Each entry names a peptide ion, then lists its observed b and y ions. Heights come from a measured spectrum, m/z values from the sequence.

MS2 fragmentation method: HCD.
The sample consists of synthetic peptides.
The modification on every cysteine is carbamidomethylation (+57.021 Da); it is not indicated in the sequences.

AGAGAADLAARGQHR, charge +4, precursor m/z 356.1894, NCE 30
129.066 34 b2
175.119 26 y1
200.103 11 b3
257.124 10 b4
265.816 3 y7^3+
303.511 2 y8^3+
312.178 3 y2
327.183 2 y5^2+
328.162 13 b5
362.702 34 y6^2+
389.211 2 y11^3+
398.220 100 y7^2+
454.762 43 y8^2+
497.258 4 y4
512.276 28 y9^2+
514.226 4 b7
547.794 27 y10^2+
583.313 7 y11^2+
611.824 25 y12^2+

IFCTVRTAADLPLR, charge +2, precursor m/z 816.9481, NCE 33
175.119 19 y1
261.160 3 b2
385.256 7 y3
421.190 2 b3
498.340 100 y4
556.333 2 y10^2+
568.282 2 b10^2+
606.857 2 y11^2+
613.367 1 y5
684.404 2 y6
755.441 3 y7
777.408 3 b6
856.489 7 y8
1020.530 2 b9
1135.556 79 b10
1248.641 10 b11
1458.777 4 b13

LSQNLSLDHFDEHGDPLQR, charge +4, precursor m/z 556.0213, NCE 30
175.119 6 y1
201.123 21 b2
257.161 6 y4^2+
303.178 2 y2
411.714 13 y7^2+
443.225 6 b4
450.878 6 y11^3+
476.236 24 y8^2+
489.220 2 y12^3+
513.314 100 y4
526.915 7 y13^3+
533.749 2 y9^2+
555.925 19 y14^3+
593.620 13 y15^3+
607.283 9 y10^2+
628.341 5 y5
631.634 20 y16^3+
674.321 5 y17^3+
675.813 33 y11^2+
685.363 29 y6
703.331 32 y18^3+
733.326 22 y12^2+
789.868 19 y13^2+
822.422 7 y7
833.384 82 y14^2+
889.926 24 y15^2+
946.948 46 y16^2+
951.464 3 y8
1066.491 7 y9
1213.560 2 y10

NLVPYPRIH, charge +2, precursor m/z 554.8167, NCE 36
156.077 2 y1
228.134 34 b2
269.161 2 y2
327.203 17 b3
391.719 4 y6^2+
522.315 19 y4
685.378 5 y5
782.431 100 y6
881.499 9 y7

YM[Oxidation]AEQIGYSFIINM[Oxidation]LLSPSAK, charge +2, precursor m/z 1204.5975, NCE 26
147.113 7 y1
311.106 14 b2
382.143 29 b3
402.235 65 y4
489.267 56 y5
511.186 29 b4
602.351 14 y6
639.244 13 b5
715.435 13 y7
752.328 43 b6
809.350 11 b7
862.470 8 y8
972.413 14 b8
976.513 36 y9
1089.597 42 y10
1202.681 14 y11
1349.750 28 y12
1436.782 68 y13
1599.845 11 y14
1656.867 100 y15
1769.951 32 y16
1898.009 10 y17

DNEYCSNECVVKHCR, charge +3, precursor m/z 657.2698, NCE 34
175.119 16 y1
230.077 78 b2
236.608 2 y3^2+
300.655 2 y4^2+
335.150 25 y2
350.190 2 y5^2+
359.120 42 b3
472.209 60 y3
479.739 12 y7^2+
522.183 3 b4
544.260 9 y8^2+
600.303 45 y4
601.282 27 y9^2+
644.798 70 y10^2+
699.372 34 y5
724.813 100 y11^2+
806.345 53 y12^2+
870.866 15 y13^2+
958.471 15 y7
1087.514 6 y8
1201.557 4 y9
1288.589 6 y10

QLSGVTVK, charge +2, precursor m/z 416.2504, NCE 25
147.113 24 y1
242.150 9 b2
246.181 11 y2
295.679 24 y6^2+
347.229 40 y3
352.221 2 y7^2+
446.297 10 y4
503.319 33 y5
590.351 100 y6
703.435 8 y7

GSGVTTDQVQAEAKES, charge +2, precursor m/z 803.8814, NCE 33
106.050 6 y1
145.061 13 b2
202.082 33 b3
235.092 8 y2
301.151 49 b4
363.187 100 y3
402.198 33 b5
434.225 95 y4
503.246 8 b6
563.267 46 y5
618.273 10 b7
634.304 76 y6
746.332 13 b8
762.363 54 y7
845.400 13 b9
861.431 36 y8
973.458 9 b10
989.490 26 y9
1104.517 41 y10
1173.538 4 b12
1205.564 55 y11
1244.575 4 b13
1306.612 90 y12

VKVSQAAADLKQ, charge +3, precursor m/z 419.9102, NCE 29
147.076 21 y1
228.171 12 b2
252.145 2 y4^2+
271.668 12 b5^2+
275.171 53 y2
287.663 9 y5^2+
307.187 21 b6^2+
323.182 5 y6^2+
327.239 5 b3
342.706 5 b7^2+
388.255 56 y3
503.282 62 y4
542.330 19 b5
574.320 100 y5
579.828 8 y11^2+
613.367 61 b6
645.357 37 y6
684.404 14 b7
716.394 13 y7
755.441 1 b8
870.468 2 b9
931.484 1 y9

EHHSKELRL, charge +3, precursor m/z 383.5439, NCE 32
132.102 3 y1
267.109 17 b2
288.203 47 y2
310.151 4 b5^2+
329.716 7 y5^2+
373.232 7 y6^2+
401.287 86 y3
404.168 10 b3
441.761 29 y7^2+
510.291 7 y8^2+
530.330 100 y4
658.425 16 y5
745.457 37 y6
882.516 4 y7

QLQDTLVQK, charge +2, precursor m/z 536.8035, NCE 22
147.113 41 y1
242.150 41 b2
275.171 54 y2
352.203 3 y6^2+
370.208 8 b3
374.240 41 y3
416.232 46 y7^2+
472.774 8 y8^2+
487.324 41 y4
588.372 41 y5
699.367 3 b6
703.398 100 y6
798.436 5 b7
831.457 86 y7
926.494 5 b8
944.541 8 y8

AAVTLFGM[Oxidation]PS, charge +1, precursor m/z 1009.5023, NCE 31
203.103 100 y2
242.150 33 b3
343.198 33 b4
350.138 36 y3
456.282 26 b5
660.372 24 b7
667.312 22 y6
807.407 37 b8